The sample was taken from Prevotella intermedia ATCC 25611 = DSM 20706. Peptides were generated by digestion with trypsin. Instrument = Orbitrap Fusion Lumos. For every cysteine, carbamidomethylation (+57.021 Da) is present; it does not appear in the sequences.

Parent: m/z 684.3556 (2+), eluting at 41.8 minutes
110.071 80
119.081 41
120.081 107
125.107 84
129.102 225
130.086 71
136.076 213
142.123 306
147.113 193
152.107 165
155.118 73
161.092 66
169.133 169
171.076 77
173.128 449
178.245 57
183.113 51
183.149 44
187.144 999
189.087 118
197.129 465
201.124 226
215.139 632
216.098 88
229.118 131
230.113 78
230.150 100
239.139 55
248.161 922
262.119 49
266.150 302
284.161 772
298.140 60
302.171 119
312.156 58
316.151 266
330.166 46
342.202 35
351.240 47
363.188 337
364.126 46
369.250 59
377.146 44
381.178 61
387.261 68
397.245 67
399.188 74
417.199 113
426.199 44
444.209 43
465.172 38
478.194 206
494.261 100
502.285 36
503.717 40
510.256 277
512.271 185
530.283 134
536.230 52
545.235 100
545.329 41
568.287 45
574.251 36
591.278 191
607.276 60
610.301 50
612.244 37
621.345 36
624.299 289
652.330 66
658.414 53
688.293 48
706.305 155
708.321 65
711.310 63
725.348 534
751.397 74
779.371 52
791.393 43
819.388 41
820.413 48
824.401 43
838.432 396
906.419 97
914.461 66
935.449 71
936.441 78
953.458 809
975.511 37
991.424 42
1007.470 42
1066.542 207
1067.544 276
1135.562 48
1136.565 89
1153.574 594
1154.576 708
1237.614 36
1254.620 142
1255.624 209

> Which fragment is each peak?
- y1, 147.113
- y2, 248.161
- y3, 363.188
- y4, 510.256
- y5, 624.299
- y6, 725.348
- y7, 838.432
- y8, 953.458
- y9, 1066.542
- y10, 1153.574
- y11, 1254.620
- b2, 215.139
- b3, 302.171
- b5, 530.283
- y1-H2O, 129.102
- y1-NH3, 130.086
- y2-H2O, 230.150
- y5-NH3, 607.276
- y6-NH3, 708.321
- y7-H2O, 820.413
- y8-H2O, 935.449
- y8-NH3, 936.441
- y10-H2O, 1135.562
- y10-H2O²⁺, 568.287
- b2-H2O, 197.129
- b3-H2O, 284.161
- b4-H2O, 397.245
- b5-H2O, 512.271
- a2, 187.144
- a5, 502.285
- int(TS-CO), 161.092
- int(TS-H2O), 171.076
- int(SL-CO), 173.128
- int(SL-H2O), 183.113
- int(TS), 189.087
- int(SL), 201.124
- int(TN), 216.098
- int(LD), 229.118
- int(NF), 262.119
- int(SLD-H2O), 298.140
- int(DLT-H2O), 312.156
- int(SLD), 316.151
- int(DLT), 330.166
- int(LDL), 342.202
- int(NFN(deam)), 377.146
- int(TSLD), 417.199
- int(DLTN), 444.209
- int(TNFN(deam)), 478.194
- imm(F), 120.081
- y9 iso1, 1067.544
- y10 iso1, 1154.576
- y11 iso1, 1255.624

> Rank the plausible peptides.
#1 LTSLDLTNFN(deam)TK [99%]

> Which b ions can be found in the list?
b2, b3 and b5.

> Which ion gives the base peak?
The annotation at m/z 187.144 is a2, which stands for the first 2 residues (LT), charge 1+, minus CO.

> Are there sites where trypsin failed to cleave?
The peptide contains none.

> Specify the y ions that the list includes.
y1, y2, y3, y4, y5, y6, y7, y8, y9, y10 and y11.